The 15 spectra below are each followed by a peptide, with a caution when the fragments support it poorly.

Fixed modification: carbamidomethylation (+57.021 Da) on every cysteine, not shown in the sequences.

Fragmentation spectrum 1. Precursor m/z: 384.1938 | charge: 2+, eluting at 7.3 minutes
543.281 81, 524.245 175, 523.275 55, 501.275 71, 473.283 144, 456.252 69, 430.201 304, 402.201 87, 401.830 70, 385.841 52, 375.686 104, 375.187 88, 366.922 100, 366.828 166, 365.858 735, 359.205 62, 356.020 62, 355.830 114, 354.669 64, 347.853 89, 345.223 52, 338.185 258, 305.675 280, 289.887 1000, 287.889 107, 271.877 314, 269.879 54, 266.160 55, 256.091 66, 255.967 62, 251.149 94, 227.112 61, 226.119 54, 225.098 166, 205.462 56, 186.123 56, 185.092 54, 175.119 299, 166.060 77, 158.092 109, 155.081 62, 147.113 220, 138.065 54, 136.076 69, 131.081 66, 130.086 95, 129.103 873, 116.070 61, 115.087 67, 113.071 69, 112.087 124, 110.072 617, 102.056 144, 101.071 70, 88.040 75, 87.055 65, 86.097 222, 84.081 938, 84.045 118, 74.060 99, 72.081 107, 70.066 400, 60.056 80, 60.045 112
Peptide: SHSPSPR (prob. 90%)
Precursor mass error: +1.1 ppm; Intensity explained: 21%; Cleavages seen: 4 of 6
Fragment ions: 110.072 is imm. H, 70.066 is imm. P, 175.119 is y1, 225.098 is b2, 112.087 is imm. R-NH3, 60.045 is a1, 158.092 is y1-NH3, 375.686 is parent-NH3^2+, 375.187 is parent-H2O^2+, 543.281 is y5, 456.252 is y4, 359.205 is y3

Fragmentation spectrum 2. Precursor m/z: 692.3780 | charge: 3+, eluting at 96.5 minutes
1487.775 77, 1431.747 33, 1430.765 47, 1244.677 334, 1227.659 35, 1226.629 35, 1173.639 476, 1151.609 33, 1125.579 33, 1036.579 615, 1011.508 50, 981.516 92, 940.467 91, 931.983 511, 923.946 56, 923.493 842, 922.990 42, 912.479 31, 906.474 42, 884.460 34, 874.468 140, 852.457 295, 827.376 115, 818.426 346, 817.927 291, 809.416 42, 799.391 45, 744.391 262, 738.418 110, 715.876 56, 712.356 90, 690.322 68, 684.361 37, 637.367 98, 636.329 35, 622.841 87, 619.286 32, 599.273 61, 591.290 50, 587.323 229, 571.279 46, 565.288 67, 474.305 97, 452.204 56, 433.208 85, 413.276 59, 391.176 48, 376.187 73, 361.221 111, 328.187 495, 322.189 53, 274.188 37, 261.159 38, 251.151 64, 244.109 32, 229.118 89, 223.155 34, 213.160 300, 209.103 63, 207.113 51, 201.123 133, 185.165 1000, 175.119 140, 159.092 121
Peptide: LVDLFGWAHLANTYISVR (prob. 99%)
Precursor mass error: +5.9 ppm; Intensity explained: 88%; Cleavages seen: 17 of 17
Fragment ions: 185.165 is a2, 923.493 is y8, 1036.579 is y9, 931.983 is y16^2+, 328.187 is b3, 1173.639 is y10, 818.426 is y14^2+ isotope, 1244.677 is y11, 213.160 is b2, 852.457 is y7, 817.927 is y14^2+, 744.391 is y13^2+, 587.323 is y10^2+, 874.468 is y15^2+, 175.119 is y1, 201.123 is int(IS), 159.092 is imm. W, 361.221 is y3, 738.418 is y6, 637.367 is y5, 474.305 is y4, 981.516 is y17^2+, 229.118 is int(DL), 622.841 is y11^2+, 433.208 is int(DLFG), 1487.775 is y13, 376.187 is int(DLF), 251.151 is int(HL), 209.103 is int(AH), 452.204 is int(GWAH), 715.876 is y12^2+, 322.189 is int(AHL), 391.176 is int(FGW), 1430.765 is y12, 809.416 is y14-NH3^2+, 906.474 is y8-NH3, 261.159 is int(LF), 274.188 is y2, 1227.659 is y11-NH3, 884.460 is b8-H2O, 223.155 is int(HL-CO), 244.109 is int(GW)

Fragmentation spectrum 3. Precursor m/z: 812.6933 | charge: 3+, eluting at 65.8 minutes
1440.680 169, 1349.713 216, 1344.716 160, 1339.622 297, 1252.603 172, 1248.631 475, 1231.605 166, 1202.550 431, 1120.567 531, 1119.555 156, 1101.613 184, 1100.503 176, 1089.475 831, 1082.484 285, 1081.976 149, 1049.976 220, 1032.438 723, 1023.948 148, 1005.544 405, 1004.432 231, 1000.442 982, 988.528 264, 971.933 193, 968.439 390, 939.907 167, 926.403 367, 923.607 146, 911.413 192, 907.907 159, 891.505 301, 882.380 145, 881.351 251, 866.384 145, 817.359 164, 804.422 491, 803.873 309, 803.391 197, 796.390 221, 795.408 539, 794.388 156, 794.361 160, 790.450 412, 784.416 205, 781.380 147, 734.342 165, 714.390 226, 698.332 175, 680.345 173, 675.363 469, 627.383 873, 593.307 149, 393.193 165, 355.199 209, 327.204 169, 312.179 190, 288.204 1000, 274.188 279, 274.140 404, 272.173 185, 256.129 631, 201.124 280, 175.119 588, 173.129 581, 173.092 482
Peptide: TATVGGAM(+15.99)M(+15.99)GSTHIYDMSTVMSR (prob. 99%)
Precursor mass error: -0.4 ppm; Intensity explained: 38%; Cleavages seen: 14 of 22
Fragment ions: 1000.442 is y19-CH4SO^2+, 1089.475 is y9, 1032.438 is y19^2+, 256.129 is b3-H2O, 175.119 is y1, 173.092 is b2, 1202.550 is y10, 274.140 is b3, 926.403 is y8, 1339.622 is y11, 1082.484 is y20^2+ isotope, 1049.976 is y20-CH4SO^2+, 355.199 is b4-H2O, 680.345 is y6, 1440.680 is y12, 939.907 is y16^2+, 393.193 is y3, 794.361 is y7-NH3, 1081.976 is y20^2+, 593.307 is y5, 866.384 is y15^2+

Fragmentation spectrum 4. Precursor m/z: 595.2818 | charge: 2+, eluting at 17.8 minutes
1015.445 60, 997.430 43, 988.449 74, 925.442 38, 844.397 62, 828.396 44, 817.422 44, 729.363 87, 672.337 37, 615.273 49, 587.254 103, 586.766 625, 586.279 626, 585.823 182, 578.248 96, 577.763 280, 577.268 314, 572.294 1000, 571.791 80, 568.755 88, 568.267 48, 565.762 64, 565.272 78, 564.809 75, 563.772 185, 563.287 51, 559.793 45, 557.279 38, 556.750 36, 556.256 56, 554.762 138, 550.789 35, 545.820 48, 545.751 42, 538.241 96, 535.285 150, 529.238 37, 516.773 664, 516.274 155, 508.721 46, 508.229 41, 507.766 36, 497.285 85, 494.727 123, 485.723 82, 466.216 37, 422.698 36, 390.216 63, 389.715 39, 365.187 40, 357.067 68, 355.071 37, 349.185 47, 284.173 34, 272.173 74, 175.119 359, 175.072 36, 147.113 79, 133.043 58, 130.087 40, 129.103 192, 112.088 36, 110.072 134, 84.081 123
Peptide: ERDVDREDR (prob. 65%)
Fragment ions: 586.279 is parent-H2O^2+, 586.766 is parent-NH3^2+, 175.119 is y1, 1015.445 is b8, 615.273 is b5, 997.430 is b8-H2O, 508.229 is b8^2+, 557.279 is y4-H2O, 112.088 is imm. R-NH3

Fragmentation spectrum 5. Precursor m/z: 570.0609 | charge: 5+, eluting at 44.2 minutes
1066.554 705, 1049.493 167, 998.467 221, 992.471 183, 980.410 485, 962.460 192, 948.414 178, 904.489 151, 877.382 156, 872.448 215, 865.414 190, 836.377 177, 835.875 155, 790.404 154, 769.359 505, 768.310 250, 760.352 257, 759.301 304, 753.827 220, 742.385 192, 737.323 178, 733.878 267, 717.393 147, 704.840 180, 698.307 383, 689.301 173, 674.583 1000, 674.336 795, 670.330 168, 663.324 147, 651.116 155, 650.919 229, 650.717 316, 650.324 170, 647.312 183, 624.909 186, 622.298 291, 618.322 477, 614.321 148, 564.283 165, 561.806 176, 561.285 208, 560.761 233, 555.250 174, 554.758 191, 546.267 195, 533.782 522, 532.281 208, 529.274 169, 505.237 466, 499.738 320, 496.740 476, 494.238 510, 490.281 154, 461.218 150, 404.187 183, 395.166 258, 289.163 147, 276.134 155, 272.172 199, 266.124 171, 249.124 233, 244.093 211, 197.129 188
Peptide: HQEVQDQDPVFQGSDSSGYQSDHKK (prob. 99%)
Precursor mass error: +5.0 ppm; Intensity explained: 23%; Cleavages seen: 12 of 24
Fragment ions: 494.238 is b4, 980.410 is b8, 698.307 is y13^2+, 622.298 is b5, 395.166 is b3, 753.827 is y14-NH3^2+, 962.460 is y8, 742.385 is y6, 737.323 is b6, 836.377 is y15^2+ isotope, 689.301 is y13-H2O^2+, 266.124 is b2, 529.274 is int(PVFQG), 1049.493 is y9, 835.875 is y15^2+, 614.321 is y5

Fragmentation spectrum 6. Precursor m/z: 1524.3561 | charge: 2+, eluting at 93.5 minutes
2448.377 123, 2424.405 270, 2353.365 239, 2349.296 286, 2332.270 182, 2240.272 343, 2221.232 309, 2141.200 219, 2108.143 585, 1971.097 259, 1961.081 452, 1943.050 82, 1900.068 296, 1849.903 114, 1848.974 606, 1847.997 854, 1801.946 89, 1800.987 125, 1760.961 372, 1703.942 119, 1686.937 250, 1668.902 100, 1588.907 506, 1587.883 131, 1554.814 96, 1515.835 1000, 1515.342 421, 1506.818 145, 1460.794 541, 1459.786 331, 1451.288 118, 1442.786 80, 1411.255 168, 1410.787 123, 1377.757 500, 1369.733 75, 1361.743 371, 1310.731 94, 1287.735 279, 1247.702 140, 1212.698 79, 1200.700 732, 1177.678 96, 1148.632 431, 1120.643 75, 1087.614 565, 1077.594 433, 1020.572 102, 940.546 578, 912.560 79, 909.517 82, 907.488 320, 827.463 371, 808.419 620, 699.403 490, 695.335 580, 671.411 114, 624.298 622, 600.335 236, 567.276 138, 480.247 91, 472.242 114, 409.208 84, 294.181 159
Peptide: KVAETAVQLFISGDKVNVAGLVLAGSADFK (prob. 99%)
Precursor mass error: +9.0 ppm; Intensity explained: 90%; Cleavages seen: 25 of 29
Fragment ions: 1515.835 is parent-NH3^2+, 1847.997 is y19, 1200.700 is b11, 624.298 is y6, 808.419 is y8, 2108.143 is y21, 695.335 is y7, 940.546 is b9, 1087.614 is b10, 1460.794 is y15, 1588.907 is y16, 1377.757 is b28^2+, 699.403 is b7, 1961.081 is y20, 1077.594 is y11, 1148.632 is y12, 1515.342 is parent-H2O^2+, 1760.961 is y18, 827.463 is b8, 1361.743 is y14, 2240.272 is b22, 1459.786 is b14, 907.488 is y9, 2221.232 is y22, 1900.068 is b18, 2349.296 is y23, 1287.735 is b12, 2424.405 is b24, 1971.097 is b19, 1686.937 is b16, 2353.365 is b23, 600.335 is b6, 2141.200 is b21, 2332.270 is y23-NH3, 294.181 is y2, 1247.702 is y13, 567.276 is y5, 1587.883 is b15, 1800.987 is b17, 2448.377 is y24, 1703.942 is y17, 1451.288 is b29^2+, 671.411 is a7, 1020.572 is y10, 1310.731 is y26^2+, 480.247 is y4, 409.208 is y3, 1943.050 is y20-H2O, 1442.786 is y15-H2O, 1212.698 is b24^2+, 1120.643 is b22^2+

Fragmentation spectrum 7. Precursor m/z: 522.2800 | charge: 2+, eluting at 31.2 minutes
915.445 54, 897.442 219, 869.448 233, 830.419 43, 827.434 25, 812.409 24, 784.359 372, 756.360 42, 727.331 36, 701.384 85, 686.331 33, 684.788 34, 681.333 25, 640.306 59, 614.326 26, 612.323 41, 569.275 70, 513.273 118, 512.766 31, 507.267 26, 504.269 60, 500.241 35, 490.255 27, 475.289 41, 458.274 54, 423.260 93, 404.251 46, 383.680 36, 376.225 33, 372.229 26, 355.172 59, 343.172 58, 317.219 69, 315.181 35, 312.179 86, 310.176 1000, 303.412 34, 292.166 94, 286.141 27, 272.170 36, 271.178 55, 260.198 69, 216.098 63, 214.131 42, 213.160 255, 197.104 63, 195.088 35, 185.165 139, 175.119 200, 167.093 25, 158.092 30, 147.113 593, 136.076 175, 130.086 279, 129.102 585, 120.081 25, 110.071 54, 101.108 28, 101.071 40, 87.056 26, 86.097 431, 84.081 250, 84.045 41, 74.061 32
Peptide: GREPEASGLK (prob. 99%)
Precursor mass error: +4.5 ppm; Intensity explained: 57%; Cleavages seen: 7 of 9
Fragment ions: 147.113 is y1, 129.102 is y1-H2O, 86.097 is imm. L/I, 784.359 is b8, 130.086 is y1-NH3, 84.081 is imm. K-NH3, 869.448 is a9, 897.442 is b9, 513.273 is parent-H2O^2+, 701.384 is y7, 569.275 is b5, 317.219 is y3, 260.198 is y2, 197.104 is b2-NH3, 216.098 is int(ASG), 640.306 is b6, 343.172 is b3, 404.251 is y4, 830.419 is y8, 756.360 is a8, 214.131 is b2, 84.045 is imm. E-H2O, 475.289 is y5, 727.331 is b7, 383.680 is b8-H2O^2+, 315.181 is a3, 101.108 is imm. K, 812.409 is y8-H2O

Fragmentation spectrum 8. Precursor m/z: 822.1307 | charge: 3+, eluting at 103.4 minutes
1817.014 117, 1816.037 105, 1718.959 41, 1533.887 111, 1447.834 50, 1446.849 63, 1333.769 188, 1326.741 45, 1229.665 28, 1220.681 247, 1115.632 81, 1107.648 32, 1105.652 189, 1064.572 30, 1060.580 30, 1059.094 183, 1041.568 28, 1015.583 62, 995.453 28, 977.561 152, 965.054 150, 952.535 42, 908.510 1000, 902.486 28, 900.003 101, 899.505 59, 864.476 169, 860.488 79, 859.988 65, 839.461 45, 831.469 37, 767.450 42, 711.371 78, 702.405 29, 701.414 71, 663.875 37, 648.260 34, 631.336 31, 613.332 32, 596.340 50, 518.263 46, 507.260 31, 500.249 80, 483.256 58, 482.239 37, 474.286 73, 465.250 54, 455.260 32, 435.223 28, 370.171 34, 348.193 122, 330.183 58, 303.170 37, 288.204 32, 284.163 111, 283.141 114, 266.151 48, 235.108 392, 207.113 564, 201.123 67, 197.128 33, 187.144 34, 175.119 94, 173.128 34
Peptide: SFLSTLPGQSLIDKLYNIWIR (prob. 99%)
Precursor mass error: +7.2 ppm; Intensity explained: 80%; Cleavages seen: 18 of 20
Fragment ions: 908.510 is y15^2+, 207.113 is a2, 235.108 is b2, 1220.681 is y9, 1105.652 is y8, 1333.769 is y10, 1059.094 is y18^2+, 864.476 is y6, 977.561 is y7, 965.054 is y16^2+, 348.193 is b3, 283.141 is int(PGQ), 1533.887 is y12, 1816.037 is y15, 900.003 is y15-NH3^2+, 175.119 is y1, 1115.632 is y19^2+, 860.488 is y14^2+ isotope, 474.286 is y3, 701.414 is y5, 201.123 is int(LS), 859.988 is y14^2+, 1446.849 is y11, 1015.583 is y17^2+, 899.505 is y15-H2O^2+, 330.183 is b3-H2O, 483.256 is int(PGQSL), 596.340 is int(PGQSLI), 518.263 is b5-H2O, 767.450 is y12^2+, 1718.959 is y14, 831.469 is y13^2+, 173.128 is int(LS-CO), 370.171 is int(PGQS), 288.204 is y2, 435.223 is b4

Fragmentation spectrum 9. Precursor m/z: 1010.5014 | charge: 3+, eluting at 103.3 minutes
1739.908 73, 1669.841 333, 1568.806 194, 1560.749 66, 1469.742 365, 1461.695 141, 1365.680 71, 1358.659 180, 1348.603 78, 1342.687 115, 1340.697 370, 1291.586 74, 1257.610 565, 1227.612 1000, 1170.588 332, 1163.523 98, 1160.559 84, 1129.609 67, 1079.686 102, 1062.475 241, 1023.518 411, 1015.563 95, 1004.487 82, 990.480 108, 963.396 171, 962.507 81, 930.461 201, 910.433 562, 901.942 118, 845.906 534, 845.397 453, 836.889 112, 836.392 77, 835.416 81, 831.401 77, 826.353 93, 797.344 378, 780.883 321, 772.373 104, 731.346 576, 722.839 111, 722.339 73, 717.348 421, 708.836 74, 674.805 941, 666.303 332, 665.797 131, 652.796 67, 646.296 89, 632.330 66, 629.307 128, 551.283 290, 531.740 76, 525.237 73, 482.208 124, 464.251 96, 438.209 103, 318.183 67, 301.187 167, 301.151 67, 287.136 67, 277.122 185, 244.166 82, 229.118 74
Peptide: NSVHSWDHVTQGLVELGFILMDSYGPK (prob. 99%)
Precursor mass error: +2.3 ppm; Intensity explained: 77%; Cleavages seen: 22 of 26
Fragment ions: 1227.612 is y11, 674.805 is b12^2+, 731.346 is b13^2+, 910.433 is y8, 845.906 is b15^2+ isotope, 845.397 is b15^2+, 1023.518 is y9, 797.344 is y7, 1340.697 is y12, 1469.742 is y13, 1170.588 is y10, 666.303 is y6, 780.883 is b14^2+, 551.283 is y5, 1062.475 is b9, 930.461 is b17^2+, 1568.806 is y14, 963.396 is b8, 301.187 is y3, 1461.695 is b13, 665.797 is b12-H2O^2+, 482.208 is b8^2+, 901.942 is b16^2+, 836.889 is b15-NH3^2+, 722.839 is b13-NH3^2+, 772.373 is b14-NH3^2+, 438.209 is b4, 1163.523 is b10, 464.251 is y4, 826.353 is b7, 646.296 is b11^2+, 244.166 is y2, 1004.487 is parent-H2O^3+, 1348.603 is b12, 836.392 is b15-H2O^2+, 531.740 is b9^2+, 1291.586 is b11, 229.118 is int(VE), 525.237 is b5, 722.339 is b13-H2O^2+, 287.136 is int(TQG), 301.151 is b3, 318.183 is int(LGF), 1560.749 is b14

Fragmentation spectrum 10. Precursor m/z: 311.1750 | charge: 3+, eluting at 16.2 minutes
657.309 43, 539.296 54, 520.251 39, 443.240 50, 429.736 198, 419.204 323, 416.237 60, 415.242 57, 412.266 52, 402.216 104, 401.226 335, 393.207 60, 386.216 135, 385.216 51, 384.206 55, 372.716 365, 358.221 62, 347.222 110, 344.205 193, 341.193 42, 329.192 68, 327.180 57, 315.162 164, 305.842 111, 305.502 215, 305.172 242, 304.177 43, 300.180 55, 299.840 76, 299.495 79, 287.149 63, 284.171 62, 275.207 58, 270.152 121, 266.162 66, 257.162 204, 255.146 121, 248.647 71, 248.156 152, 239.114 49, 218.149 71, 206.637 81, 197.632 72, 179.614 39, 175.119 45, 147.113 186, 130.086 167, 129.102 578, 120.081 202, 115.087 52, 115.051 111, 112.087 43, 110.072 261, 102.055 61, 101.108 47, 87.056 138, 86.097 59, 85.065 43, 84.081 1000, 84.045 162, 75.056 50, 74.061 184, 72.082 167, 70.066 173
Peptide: FRDTHKK (prob. 98%)
Precursor mass error: -0.4 ppm; Intensity explained: 52%; Cleavages seen: 5 of 6
Fragment ions: 84.081 is imm. K-NH3, 129.102 is y1-H2O, 419.204 is b3, 110.072 is imm. H, 305.172 is parent-H2O^3+, 305.502 is parent-NH3^3+, 257.162 is y4^2+, 120.081 is imm. F, 147.113 is y1, 74.061 is y1^2+, 130.086 is y1-NH3, 248.156 is y4-H2O^2+, 206.637 is y3^2+, 248.647 is y4-NH3^2+, 287.149 is b2-NH3, 393.207 is b6^2+, 275.207 is y2, 384.206 is b6-H2O^2+, 412.266 is y3, 101.108 is imm. K, 112.087 is imm. R-NH3, 304.177 is b2, 657.309 is b5, 520.251 is b4

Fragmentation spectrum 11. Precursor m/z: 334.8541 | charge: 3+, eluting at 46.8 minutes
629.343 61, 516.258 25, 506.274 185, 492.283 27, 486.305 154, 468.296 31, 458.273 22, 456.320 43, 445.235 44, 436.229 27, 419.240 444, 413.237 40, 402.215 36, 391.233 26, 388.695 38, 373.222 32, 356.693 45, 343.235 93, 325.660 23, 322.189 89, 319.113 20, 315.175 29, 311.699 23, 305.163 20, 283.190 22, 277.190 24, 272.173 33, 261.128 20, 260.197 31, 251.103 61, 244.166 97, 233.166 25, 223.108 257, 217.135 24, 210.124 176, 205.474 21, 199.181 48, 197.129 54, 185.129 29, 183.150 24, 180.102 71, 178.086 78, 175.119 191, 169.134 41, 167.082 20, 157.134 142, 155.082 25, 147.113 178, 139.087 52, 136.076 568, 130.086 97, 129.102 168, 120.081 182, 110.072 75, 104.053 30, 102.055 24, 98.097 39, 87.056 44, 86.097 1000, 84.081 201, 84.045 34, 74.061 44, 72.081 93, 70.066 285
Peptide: ILM(+15.99)HTFPK (prob. 99%)
Precursor mass error: +3.6 ppm; Intensity explained: 45%; Cleavages seen: 7 of 7
Fragment ions: 86.097 is imm. L/I, 70.066 is imm. P, 84.081 is imm. K-NH3, 120.081 is imm. F, 147.113 is y1, 129.102 is y1-H2O, 130.086 is y1-NH3, 244.166 is y2, 110.072 is imm. H, 629.343 is y5, 199.181 is a2, 356.693 is y6-CH4SO^2+, 74.061 is y1^2+, 445.235 is y7^2+, 413.237 is y7-CH4SO^2+, 388.695 is y6^2+, 373.222 is y3-H2O, 104.053 is imm. M, 315.175 is y5^2+, 492.283 is y4, 436.229 is y7-H2O^2+, 391.233 is y3

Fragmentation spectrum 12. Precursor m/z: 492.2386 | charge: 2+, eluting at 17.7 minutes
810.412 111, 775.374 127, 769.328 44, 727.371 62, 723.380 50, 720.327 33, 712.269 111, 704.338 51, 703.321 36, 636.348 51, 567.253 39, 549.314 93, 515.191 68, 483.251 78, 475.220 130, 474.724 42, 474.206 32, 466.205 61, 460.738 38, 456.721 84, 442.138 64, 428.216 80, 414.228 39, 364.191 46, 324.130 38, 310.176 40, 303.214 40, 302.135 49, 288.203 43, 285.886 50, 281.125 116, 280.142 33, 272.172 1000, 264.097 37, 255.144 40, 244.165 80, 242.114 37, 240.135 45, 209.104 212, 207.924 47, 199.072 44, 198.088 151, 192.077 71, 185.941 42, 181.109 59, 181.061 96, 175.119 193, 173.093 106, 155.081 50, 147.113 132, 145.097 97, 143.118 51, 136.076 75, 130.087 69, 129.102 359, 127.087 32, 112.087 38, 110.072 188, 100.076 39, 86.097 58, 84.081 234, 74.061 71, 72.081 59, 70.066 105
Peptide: AHAGEHAYK (prob. 99%)
Precursor mass error: +0.6 ppm; Intensity explained: 32%; Cleavages seen: 7 of 8
Fragment ions: 129.102 is y1-H2O, 84.081 is imm. K-NH3, 209.104 is b2, 110.072 is imm. H, 147.113 is y1, 775.374 is y7, 456.721 is y8^2+, 136.076 is imm. Y, 130.087 is y1-NH3, 466.205 is b5, 181.109 is a2, 704.338 is y6, 302.135 is b6^2+, 364.191 is y3-NH3, 310.176 is y2, 324.130 is int(GEH), 280.142 is b3

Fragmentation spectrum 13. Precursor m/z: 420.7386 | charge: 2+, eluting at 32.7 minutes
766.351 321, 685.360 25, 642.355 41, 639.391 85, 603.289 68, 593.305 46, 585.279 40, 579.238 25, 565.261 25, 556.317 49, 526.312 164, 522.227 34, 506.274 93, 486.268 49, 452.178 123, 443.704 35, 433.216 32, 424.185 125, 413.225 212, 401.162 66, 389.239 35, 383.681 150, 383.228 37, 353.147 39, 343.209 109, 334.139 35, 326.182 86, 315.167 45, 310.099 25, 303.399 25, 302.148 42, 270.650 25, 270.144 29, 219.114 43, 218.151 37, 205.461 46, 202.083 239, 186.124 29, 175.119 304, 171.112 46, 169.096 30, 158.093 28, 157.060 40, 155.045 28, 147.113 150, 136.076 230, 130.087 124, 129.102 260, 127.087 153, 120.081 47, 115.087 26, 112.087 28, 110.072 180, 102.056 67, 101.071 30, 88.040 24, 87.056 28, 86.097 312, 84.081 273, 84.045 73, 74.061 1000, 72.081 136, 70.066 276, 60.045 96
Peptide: SNLITHR (prob. 90%)
Precursor mass error: +1.5 ppm; Intensity explained: 40%; Cleavages seen: 4 of 6
Fragment ions: 74.061 is imm. T, 86.097 is imm. L/I, 175.119 is y1, 202.083 is b2, 413.225 is y3, 110.072 is imm. H, 526.312 is y4, 60.045 is a1, 639.391 is y5, 315.167 is b3, 87.056 is imm. N, 112.087 is imm. R-NH3, 158.093 is y1-NH3

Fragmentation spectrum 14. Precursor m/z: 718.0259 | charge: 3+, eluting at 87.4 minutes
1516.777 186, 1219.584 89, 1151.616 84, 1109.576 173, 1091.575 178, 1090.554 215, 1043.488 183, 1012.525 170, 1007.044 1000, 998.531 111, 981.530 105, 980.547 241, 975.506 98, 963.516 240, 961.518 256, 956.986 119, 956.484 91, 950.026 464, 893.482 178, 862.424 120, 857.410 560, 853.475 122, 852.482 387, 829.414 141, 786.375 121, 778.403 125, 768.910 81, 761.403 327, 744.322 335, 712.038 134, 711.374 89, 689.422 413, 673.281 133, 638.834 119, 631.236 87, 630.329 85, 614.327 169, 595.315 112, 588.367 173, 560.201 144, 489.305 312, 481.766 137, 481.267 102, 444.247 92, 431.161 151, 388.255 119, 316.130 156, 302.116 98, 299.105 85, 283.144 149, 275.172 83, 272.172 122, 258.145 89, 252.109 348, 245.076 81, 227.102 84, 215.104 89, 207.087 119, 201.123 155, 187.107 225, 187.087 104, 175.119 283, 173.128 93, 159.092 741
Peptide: APGM(+15.99)EELIWEQYTVTLQK (prob. 99%)
Precursor mass error: +0.0 ppm; Intensity explained: 42%; Cleavages seen: 11 of 17
Fragment ions: 159.092 is imm. W, 857.410 is b8, 689.422 is y6, 852.482 is y7, 744.322 is b7, 489.305 is y4, 980.547 is y8, 963.516 is y8-NH3, 1043.488 is b9, 1091.575 is y9-H2O, 1109.576 is y9, 588.367 is y5, 431.161 is int(PGM(+15.99)E), 560.201 is int(PGM(+15.99)EE), 829.414 is a8, 481.766 is y8-H2O^2+, 673.281 is int(PGM(+15.99)EEL), 388.255 is y3, 302.116 is int(PGM(+15.99)), 258.145 is y2-NH3, 631.236 is b6, 275.172 is y2

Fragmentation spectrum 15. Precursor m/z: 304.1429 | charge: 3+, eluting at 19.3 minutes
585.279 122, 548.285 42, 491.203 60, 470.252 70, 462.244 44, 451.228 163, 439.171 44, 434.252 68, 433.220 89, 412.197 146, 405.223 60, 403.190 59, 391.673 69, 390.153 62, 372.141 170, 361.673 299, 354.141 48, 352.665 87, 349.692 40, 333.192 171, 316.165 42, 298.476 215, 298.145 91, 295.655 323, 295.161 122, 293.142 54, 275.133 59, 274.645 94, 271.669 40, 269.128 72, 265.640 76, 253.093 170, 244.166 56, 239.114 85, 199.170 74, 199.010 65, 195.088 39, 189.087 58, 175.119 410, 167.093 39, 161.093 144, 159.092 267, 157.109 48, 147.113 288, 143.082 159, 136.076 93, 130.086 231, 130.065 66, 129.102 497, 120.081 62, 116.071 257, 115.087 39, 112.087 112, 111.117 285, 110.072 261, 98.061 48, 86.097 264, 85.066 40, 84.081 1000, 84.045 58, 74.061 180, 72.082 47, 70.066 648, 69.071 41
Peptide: STHDHWK (prob. 99%)
Precursor mass error: -2.7 ppm; Intensity explained: 46%; Cleavages seen: 6 of 6
Fragment ions: 84.081 is imm. K-NH3, 129.102 is y1-H2O, 361.673 is y5^2+, 147.113 is y1, 159.092 is imm. W, 110.072 is imm. H, 130.086 is y1-NH3, 74.061 is y1^2+, 333.192 is y2, 412.197 is y6^2+, 161.093 is a2, 585.279 is y4, 352.665 is y5-H2O^2+, 470.252 is y3, 390.153 is int(HDH), 491.203 is int(THDH), 403.190 is y6-H2O^2+, 275.133 is y6^3+, 189.087 is b2, 293.142 is y4^2+, 354.141 is int(THD), 439.171 is int(DHW), 316.165 is y2-NH3

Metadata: The biological material was derived from Homo sapiens. Sample details: material: anti-Flag immunoprecipitate from whole-cell lysate; extract: Flag affinity pull-down, SDS-PAGE gel bands. Enzyme used for proteolysis: trypsin. Spectra were recorded on Q Exactive HF using HCD fragmentation.